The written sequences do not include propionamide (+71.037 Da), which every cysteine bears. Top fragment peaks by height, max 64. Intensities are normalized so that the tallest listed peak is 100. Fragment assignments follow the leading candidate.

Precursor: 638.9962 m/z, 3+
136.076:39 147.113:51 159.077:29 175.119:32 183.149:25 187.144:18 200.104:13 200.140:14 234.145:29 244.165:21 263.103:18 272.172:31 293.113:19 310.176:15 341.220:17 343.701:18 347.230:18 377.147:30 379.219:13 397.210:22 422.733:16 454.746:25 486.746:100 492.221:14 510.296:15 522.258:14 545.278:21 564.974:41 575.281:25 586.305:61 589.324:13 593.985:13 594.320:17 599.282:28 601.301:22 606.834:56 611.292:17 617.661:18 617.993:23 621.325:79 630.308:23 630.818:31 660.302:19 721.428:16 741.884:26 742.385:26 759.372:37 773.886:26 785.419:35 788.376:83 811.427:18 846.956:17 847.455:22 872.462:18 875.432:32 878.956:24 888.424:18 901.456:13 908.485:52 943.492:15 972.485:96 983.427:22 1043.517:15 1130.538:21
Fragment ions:
ion	m/z
y1	147.113
y2	244.165
y3	341.220
y5	545.278
y6	660.302
y8	875.432
y9	972.485
y9^2+	486.746
y10	1043.517
y10^2+	522.258
y14^2+	773.886
y16^2+	878.956
y16^3+	586.305
b2	159.077
b7	759.372
b8	872.462
b9	943.492
y8-CH4SO	811.427
y9-CH4SO	908.485
y9-CH4SO^2+	454.746
y14-CH4SO^2+	741.884
y16-CH4SO^2+	846.956
parent-CH4SO^3+	617.661
internal DLAP	397.210
internal PIKM[Oxidation]D	601.301
parent-CH4SO^3+ M+1	617.993
y14-CH4SO^2+ M+1	742.385
y16-CH4SO^2+ M+1	847.455
Best match: ASPIKM[Oxidation]DLAPSKDM[Oxidation]GPPK
Estimated confidence: 0.99
Modifications: oxidation on M6 and oxidation on M14
Chemical formula: C82H139N21O27S2
Monoisotopic mass: 1913.9591 Da
Protein match: Microtubule-associated protein 4 (MAP4, P27816)
Taxon: Homo sapiens
Measured neutral mass: 1913.967 Da

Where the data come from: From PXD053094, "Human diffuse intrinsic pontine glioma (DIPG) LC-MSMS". Source organism: Homo sapiens. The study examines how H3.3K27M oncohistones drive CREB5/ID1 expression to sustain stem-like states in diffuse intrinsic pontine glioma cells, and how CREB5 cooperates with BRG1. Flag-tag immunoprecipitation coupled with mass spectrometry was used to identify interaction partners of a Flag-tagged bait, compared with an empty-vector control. Sample details: material: anti-Flag immunoprecipitate from whole-cell lysate; extract: Flag affinity pull-down, SDS-PAGE gel bands. Digest: trypsin. The peptide ions were fragmented by HCD; the mass spectrometer was Q Exactive HF.